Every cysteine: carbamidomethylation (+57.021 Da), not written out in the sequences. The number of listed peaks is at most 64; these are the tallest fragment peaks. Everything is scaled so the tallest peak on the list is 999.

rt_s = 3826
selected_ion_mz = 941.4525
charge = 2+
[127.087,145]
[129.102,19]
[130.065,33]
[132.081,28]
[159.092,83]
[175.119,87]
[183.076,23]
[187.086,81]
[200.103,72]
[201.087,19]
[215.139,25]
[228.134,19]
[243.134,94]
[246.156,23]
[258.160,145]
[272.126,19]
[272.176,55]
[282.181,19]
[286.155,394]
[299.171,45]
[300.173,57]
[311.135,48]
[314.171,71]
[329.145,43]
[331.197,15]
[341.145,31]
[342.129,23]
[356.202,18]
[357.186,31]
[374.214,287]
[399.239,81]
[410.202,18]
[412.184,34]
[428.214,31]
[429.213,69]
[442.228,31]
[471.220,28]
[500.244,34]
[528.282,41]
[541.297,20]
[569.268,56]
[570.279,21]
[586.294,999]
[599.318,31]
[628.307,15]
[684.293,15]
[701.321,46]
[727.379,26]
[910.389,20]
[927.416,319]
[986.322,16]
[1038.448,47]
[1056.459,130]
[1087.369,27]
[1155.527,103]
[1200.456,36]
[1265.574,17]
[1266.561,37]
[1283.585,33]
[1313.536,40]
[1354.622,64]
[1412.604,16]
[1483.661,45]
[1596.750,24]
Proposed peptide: VWLEAQVEPEDPDQAR
Reliability: 0.99
Molecular formula: C82H124N22O29
Monoisotopic mass: 1880.8905 Da
Precursor error: -0.0 ppm
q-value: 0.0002
Stretches of unproven order: V1-W2, P9-E10, P12-D13
Assigned peaks:
- 175.119: y1 +R
- 246.156: y2 +A
- 374.214: y3 +Q
- 586.294: y5 +PD
- 701.321: y6 +D
- 927.416: y8 +PE
- 1056.459: y9 +E
- 1155.527: y10 +V
- 1283.585: y11 +Q
- 1354.622: y12 +A
- 1483.661: y13 +E
- 1596.750: y14 +L
- 286.155: b2 +VW
- 399.239: b3 +L
- 528.282: b4 +E
- 599.318: b5 +A
- 727.379: b6 +Q
- 356.202: y3-H2O
- 357.186: y3-NH3
- 569.268: y5-NH3
- 684.293: y6-NH3
- 910.389: y8-NH3
- 1038.448: y9-H2O
- 1265.574: y11-H2O
- 1266.561: y11-NH3
- 258.160: a2
- 183.076: int EA-H2O
- 200.103: int AQ
- 201.087: int EA
- 215.139: int LE-CO
- 228.134: int QV
- 243.134: int LE
- 272.176: int WL-CO
- 299.171: int AQV
- 300.173: int WL
- 311.135: int EAQ-H2O
- 314.171: int LEA
- 329.145: int EAQ
- 341.145: int PDQ
- 342.129: int PED
- 412.184: int PDQA
- 428.214: int EAQV
- 429.213: int WLE
- 442.228: int LEAQ
- 159.092: imm W

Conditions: Protein digestion was performed with trypsin. The measurements were made on Q Exactive.